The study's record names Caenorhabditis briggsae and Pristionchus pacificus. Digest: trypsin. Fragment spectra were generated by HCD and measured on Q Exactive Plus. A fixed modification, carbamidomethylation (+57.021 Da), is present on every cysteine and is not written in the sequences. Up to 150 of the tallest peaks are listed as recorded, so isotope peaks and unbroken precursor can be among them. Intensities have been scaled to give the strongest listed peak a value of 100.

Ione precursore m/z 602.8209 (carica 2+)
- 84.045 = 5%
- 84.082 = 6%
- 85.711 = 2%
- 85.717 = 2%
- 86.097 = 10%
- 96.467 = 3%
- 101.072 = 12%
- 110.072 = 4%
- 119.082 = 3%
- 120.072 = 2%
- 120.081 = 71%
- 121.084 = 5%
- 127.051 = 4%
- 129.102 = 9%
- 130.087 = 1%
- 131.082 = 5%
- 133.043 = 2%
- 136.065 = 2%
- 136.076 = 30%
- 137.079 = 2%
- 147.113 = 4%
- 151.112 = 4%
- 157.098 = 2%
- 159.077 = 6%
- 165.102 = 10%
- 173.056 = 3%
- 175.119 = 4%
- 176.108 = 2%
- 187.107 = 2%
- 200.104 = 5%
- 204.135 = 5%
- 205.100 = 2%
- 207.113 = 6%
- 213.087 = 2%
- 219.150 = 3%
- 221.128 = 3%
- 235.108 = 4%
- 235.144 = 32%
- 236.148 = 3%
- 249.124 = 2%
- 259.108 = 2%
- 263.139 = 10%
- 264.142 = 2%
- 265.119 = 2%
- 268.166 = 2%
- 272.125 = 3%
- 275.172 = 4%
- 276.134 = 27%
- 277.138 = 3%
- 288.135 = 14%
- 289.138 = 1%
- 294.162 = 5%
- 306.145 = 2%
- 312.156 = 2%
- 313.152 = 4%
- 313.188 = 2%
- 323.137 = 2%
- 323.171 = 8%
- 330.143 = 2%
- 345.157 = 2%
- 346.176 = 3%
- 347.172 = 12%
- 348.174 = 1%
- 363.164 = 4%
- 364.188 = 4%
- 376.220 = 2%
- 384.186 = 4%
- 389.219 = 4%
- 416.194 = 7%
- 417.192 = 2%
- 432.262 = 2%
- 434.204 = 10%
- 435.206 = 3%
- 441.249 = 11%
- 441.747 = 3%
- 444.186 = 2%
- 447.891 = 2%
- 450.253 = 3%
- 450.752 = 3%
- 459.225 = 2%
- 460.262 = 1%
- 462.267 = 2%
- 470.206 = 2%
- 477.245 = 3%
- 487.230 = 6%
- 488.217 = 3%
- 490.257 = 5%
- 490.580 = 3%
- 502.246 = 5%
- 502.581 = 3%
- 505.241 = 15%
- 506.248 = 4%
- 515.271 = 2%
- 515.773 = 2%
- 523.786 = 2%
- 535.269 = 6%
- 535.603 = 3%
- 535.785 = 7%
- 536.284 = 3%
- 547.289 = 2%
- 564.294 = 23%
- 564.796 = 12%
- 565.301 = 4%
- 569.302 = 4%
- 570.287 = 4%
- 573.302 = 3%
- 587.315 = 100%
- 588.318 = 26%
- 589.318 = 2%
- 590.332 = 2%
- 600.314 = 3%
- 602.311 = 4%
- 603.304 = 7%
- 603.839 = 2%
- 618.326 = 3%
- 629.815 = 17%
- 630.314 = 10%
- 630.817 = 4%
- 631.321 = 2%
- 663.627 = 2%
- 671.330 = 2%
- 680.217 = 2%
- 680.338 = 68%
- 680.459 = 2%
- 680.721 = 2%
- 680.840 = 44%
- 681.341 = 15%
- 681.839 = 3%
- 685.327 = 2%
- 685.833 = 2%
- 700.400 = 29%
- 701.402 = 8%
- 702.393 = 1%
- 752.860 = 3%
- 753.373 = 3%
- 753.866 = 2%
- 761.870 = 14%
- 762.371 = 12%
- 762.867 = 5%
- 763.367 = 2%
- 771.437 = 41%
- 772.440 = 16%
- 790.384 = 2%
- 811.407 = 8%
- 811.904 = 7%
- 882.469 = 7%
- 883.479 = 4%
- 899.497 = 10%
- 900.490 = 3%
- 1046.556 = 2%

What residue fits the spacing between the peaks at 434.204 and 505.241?
The match is alanine (A): gap 71.037, residue mass 71.037.

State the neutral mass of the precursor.
A neutral mass of 1203.627 Da follows from (m/z − 1.00728) × 2.

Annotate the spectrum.
147.113 y1, 204.135 y2, 275.172 y3, 389.219 y4, 587.315 y6, 294.162 y6 2+, 700.400 y7, 771.437 y8, 899.497 y9, 450.253 y9 2+, 1046.556 y10, 523.786 y10 2+, 159.077 b2, 306.145 b3, 434.204 b4, 505.241 b5, 618.326 b6, 129.102 y1-H2O, 130.087 y1-NH3, 187.107 y2-NH3, 569.302 y6-H2O, 570.287 y6-NH3, 882.469 y9-NH3, 441.249 y9-H2O 2+, 515.271 y10-NH3 2+, 288.135 b3-H2O, 416.194 b4-H2O, 487.230 b5-H2O, 488.217 b5-NH3, 600.314 b6-H2O, 131.082 a2, 477.245 a5, 590.332 a6, 200.104 int QA, 207.113 int SF-CO, 235.108 int SF, 276.134 int FQ, 313.152 int PTN, 313.188 int QAI, 345.157 int SFQ-H2O, 347.172 int FQA, 363.164 int SFQ, 384.186 int PTNA, 84.045 Q-NH3 immonium, 84.082 K-NH3 immonium, 86.097 L/I immonium, 101.072 Q immonium, 120.081 F immonium, 121.084 F immonium 13C, 277.138 int FQ 13C, 289.138 b3-H2O 13C, 348.174 int FQA 13C, 435.206 b4 13C, 441.747 y9-H2O 2+ 13C, 450.752 y9 2+ 13C, 506.248 b5 13C, 515.773 y10-NH3 2+ 13C, 588.318 y6 13C, 589.318 y6 13C2, 701.402 y7 13C, 772.440 y8 13C, 883.479 y9-NH3 13C

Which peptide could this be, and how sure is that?
ASFQAIPTNAGK
How sure: 99%
Other candidates: n/a

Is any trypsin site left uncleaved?
None were missed.

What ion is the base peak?
Ion y6 is the peak at m/z 587.315: the last 6 residues (PTNAGK), charge 1+.

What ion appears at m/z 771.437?
m/z 771.437 = y8; the last 8 residues (AIPTNAGK), charge 1+.

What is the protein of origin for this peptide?
Uncharacterized protein (WBGene00304253, A0A8R1V2P9, Pristionchus pacificus), residues 19 to 30.